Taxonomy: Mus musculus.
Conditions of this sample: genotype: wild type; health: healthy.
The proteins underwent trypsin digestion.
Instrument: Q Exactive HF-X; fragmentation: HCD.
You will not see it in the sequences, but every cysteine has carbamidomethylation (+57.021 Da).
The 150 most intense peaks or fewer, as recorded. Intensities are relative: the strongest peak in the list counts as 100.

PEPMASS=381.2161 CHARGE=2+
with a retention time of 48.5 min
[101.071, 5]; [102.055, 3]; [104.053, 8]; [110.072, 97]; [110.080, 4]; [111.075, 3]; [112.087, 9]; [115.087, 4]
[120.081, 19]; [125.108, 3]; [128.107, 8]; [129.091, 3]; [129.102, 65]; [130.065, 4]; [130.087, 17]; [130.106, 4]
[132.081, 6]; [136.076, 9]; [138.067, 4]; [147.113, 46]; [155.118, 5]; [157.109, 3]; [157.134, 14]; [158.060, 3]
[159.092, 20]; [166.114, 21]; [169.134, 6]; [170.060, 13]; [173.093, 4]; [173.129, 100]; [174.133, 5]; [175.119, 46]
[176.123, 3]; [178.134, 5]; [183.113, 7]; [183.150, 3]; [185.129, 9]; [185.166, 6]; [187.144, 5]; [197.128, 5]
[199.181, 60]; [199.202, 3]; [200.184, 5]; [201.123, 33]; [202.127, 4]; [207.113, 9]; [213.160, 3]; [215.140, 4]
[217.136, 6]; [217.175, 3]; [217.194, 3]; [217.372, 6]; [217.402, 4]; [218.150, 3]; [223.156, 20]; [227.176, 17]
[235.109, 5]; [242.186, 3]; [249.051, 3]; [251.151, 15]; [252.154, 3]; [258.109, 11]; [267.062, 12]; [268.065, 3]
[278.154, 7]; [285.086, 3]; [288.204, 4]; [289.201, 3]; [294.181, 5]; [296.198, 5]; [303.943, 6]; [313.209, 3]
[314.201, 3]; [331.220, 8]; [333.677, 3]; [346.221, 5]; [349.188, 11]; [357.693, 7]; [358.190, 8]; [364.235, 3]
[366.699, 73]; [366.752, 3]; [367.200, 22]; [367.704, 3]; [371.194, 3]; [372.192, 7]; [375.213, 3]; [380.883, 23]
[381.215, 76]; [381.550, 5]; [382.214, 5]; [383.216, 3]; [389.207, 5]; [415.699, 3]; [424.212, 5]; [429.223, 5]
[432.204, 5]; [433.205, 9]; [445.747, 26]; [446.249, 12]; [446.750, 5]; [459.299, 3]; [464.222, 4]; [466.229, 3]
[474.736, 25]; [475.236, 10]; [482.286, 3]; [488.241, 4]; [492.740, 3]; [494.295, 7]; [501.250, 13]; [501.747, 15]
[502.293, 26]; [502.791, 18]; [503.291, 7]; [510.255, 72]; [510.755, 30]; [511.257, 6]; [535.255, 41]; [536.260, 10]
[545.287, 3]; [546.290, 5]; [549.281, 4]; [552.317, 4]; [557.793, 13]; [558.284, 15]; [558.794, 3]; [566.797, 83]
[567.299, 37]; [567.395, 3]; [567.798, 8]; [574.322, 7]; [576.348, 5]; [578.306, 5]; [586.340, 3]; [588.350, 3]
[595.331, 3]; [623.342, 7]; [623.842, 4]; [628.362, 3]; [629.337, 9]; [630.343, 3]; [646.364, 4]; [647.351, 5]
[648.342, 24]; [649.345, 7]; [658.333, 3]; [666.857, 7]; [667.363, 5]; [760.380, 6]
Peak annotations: 147.11 y(1) +K, 278.15 y(2) +M, 349.19 y(3) +A, 464.22 y(4) +D, 535.26 y(5) +A, 648.34 y(6) +L, 227.18 b(2) +LL, 129.10 y(1)-H2O, 130.09 y(1)-NH3, 199.18 a(2), 381.22 precursor^2+, 104.05 Imm-M, 130.11 y(1)-H2O 13C, 200.18 a(2) 13C, 536.26 y(5) 13C, 649.35 y(6) 13C
Proposed peptides:
1. LLADAMK	99%
PTMs: none | Mass error: +3.1 ppm | Bond coverage: 6 of 6 | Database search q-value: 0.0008 | Organism: Mus musculus | Observed mass: 760.418 Da